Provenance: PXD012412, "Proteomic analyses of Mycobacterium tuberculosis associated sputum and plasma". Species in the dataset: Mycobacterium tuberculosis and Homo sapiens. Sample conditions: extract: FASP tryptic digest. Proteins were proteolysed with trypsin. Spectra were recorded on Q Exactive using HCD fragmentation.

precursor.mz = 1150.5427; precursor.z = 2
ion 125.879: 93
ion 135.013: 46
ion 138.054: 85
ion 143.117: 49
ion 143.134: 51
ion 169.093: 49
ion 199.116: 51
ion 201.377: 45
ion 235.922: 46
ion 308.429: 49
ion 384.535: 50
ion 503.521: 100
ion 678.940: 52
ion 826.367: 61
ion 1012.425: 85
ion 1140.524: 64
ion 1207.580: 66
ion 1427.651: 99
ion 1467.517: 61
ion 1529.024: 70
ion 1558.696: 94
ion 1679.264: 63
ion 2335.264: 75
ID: GISLANWMCLAKWESGYNTR
Match confidence: 60%
Fragment matches: y7+ (826.367) | y9+ (1140.524) | y12+ (1427.651) | y13+ (1558.696) | a2+ (143.117)